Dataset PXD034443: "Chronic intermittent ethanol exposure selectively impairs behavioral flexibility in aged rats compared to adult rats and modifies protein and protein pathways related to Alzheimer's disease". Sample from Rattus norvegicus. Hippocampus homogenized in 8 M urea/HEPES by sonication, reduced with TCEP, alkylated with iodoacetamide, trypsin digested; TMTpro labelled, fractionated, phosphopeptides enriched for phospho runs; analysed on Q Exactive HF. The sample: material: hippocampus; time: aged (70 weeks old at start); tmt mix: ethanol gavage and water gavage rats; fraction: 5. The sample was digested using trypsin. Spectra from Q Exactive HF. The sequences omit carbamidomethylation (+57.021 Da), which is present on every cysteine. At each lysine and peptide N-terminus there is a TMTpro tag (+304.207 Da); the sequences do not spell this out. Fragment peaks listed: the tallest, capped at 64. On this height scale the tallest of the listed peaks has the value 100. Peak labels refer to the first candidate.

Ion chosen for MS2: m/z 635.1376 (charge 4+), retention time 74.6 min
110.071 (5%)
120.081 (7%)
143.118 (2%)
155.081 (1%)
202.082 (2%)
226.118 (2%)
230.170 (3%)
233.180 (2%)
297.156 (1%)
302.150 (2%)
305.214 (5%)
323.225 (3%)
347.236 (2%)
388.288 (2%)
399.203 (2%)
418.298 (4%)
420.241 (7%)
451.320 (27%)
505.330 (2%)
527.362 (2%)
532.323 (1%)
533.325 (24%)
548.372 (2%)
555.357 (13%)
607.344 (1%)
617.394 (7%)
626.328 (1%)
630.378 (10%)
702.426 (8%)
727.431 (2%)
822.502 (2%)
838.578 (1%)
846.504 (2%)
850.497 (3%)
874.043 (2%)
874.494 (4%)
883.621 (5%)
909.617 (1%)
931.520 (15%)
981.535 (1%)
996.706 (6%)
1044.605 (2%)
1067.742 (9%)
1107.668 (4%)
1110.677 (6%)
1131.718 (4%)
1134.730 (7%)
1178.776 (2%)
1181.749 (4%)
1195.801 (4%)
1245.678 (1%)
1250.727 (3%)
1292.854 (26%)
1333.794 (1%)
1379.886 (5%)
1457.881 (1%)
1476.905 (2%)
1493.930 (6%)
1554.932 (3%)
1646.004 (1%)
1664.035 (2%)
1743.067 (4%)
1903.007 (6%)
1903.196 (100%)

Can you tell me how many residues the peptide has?
The peptide is 15 residues long.

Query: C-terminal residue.
Residue: lysine (K).

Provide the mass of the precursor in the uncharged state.
The expression (m/z − 1.00728) × 4 evaluates to 2536.521 Da.

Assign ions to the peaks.
y1 (451.320); y2 (883.621); y3 (996.706); y4 (1067.742); y5 (1195.801); y6 (1292.854); y7 (1379.886); y8 (1493.930); y10 (1664.035); b1 (420.241); b2 (533.325); b3 (630.378); b4 (727.431); b5 (874.494); b6 (931.520); b7 (1044.605); b9 (1245.678); y5-NH3 (1178.776); y8-NH3 (1476.905); a2 (505.330); a5 (846.504); internal NS (202.082); internal PQ (226.118); internal PQA (297.156); internal PFG (302.150); internal PPFG (399.203); internal PPFGIN (626.328); imm F (120.081); intact tag (305.214)

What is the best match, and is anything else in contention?
DLPPFGINSPQALKK, very strong

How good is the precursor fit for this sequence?
Calculated m/z 635.1372 implies an error of +0.6 ppm.

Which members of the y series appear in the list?
y1, y2, y3, y4, y5, y6, y7, y8 and y10.

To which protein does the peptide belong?
Rap guanine nucleotide exchange factor 2 (Rapgef2, F1M386), residues 1071 to 1085.